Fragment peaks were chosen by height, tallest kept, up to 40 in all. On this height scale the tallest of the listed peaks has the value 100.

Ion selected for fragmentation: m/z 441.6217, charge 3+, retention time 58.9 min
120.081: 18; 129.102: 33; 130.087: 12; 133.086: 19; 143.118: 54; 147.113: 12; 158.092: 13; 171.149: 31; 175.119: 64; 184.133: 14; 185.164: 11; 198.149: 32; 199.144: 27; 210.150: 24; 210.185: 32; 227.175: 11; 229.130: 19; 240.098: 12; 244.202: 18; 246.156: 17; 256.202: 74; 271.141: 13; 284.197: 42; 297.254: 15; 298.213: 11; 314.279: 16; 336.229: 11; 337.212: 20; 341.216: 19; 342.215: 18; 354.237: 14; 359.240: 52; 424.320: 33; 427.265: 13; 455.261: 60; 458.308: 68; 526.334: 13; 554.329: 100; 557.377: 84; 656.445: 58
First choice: (+57.02)-LLGNVLVVVLAR
How sure: 0.70
Precursor neutral mass: 1321.843 Da
Fragment annotation: 143.118 [a1], 158.092 [y1-NH3], 171.149 [internal-VV-CO], 175.119 [y1], 199.144 [internal-VV], 229.130 [y2-NH3], 246.156 [y2], 256.202 [a2], 271.141 [internal-GNV], 284.197 [b2], 298.213 [internal-VVV], 341.216 [b3], 342.215 [y3-NH3], 359.240 [y3], 427.265 [a4], 455.261 [b4], 458.308 [y4], 526.334 [a5], 554.329 [b5], 557.377 [y5], 656.445 [y6]

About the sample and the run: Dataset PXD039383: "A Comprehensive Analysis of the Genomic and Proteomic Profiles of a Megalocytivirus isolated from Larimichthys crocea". Sampled organism(s): Megalocytivirus sp. The sample: strain: FD201807; material: supernatant of virus-infected cells; genome: OQ475017. Proteins were digested with trypsin. Which instrument and fragmentation? Q Exactive HF and HCD.